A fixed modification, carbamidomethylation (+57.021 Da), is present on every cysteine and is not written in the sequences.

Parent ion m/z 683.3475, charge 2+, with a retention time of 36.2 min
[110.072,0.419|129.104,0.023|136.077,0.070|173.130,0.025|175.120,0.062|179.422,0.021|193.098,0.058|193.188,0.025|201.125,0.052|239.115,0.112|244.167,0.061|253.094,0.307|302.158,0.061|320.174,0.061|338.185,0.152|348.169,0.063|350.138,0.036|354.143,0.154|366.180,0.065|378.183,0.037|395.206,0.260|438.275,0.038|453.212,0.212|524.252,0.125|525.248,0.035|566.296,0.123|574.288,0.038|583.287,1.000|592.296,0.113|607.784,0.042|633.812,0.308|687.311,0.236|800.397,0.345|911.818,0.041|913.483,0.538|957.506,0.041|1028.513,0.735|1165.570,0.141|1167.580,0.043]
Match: VTHDLLYEGYR
Chance of being right: 99%
Other contenders: nothing close
Modified residues: none
Chemical formula: C62H92N16O19
Calculated monoisotopic mass: 1364.6725 Da
Precursor error: +5.8 ppm
Share of listed intensity explained: 89%
Backbone bonds with an ion: 10 of 10
Protein: Septin-1 (SEPTIN1, Q8WYJ6)
Location: 285-295
Organism: Homo sapiens
Order not shown by the fragments: none
Peak identities: 175.120 y1 +R | 395.206 y3 +GY | 524.252 y4 +E | 687.311 y5 +Y | 800.397 y6 +L | 913.483 y7 +L | 1165.570 y9 +HD | 583.287 y9(2+) | 633.812 y10(2+) +T | 201.125 b2 +VT | 338.185 b3 +H | 453.212 b4 +D | 566.296 b5 +L | 1028.513 b9 | 378.183 y3-17 | 574.288 y9-18(2+) | 320.174 b3-18 | 173.130 a2 | 239.115 TH internal | 253.094 HD internal | 350.138 YEG internal | 354.143 THD internal | 366.180 HDL internal | 110.072 imm. H | 136.077 imm. Y

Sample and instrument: Sample: Homo sapiens. Precursor fragmentation: HCD.